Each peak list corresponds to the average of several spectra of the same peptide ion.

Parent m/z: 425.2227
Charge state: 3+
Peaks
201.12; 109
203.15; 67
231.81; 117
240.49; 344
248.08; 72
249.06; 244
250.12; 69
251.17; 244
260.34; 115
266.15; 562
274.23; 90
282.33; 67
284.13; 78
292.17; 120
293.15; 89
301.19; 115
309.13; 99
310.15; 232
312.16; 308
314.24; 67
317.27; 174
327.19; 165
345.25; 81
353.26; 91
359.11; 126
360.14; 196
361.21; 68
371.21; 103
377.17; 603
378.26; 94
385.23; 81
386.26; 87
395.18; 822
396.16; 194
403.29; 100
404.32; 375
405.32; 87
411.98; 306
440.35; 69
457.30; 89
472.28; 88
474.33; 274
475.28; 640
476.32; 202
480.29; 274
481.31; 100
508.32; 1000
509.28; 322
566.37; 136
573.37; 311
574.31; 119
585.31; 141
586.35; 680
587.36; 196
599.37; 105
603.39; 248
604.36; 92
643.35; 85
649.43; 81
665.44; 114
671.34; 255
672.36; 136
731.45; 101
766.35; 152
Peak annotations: 260.34: y2 +LK | 317.27: y3 +G | 404.32: y4 +S | 475.28: y5 +A | 603.39: y6 +Q | 766.35: y7 +Y | 440.35: y8^2 +I | 266.15: b2 +HQ | 395.18: b3 +E | 508.32: b4 +I | 671.34: b5 +Y | 386.26: y4-18 | 248.08: b2-18 | 377.17: b3-18 | 480.29: a4 | 378.26: b3-18 iso1 | 396.16: b3 iso1 | 405.32: y4 iso1 | 476.32: y5 iso1 | 509.28: b4 iso1 | 604.36: y6 iso1 | 672.36: b5 iso1
Top candidate: HQEIYQASGLK [99%]
Modifications: none; Monoisotopic mass: 1272.6463 Da; Matched intensity: 51%; Bond coverage: 8 of 10; Residues the ladder does not order: H1-Q2, L10-K11

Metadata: The material is from Escherichia coli. Note that fragmentation was by HCD. Expect fragment mass errors of up to 0.5 m/z.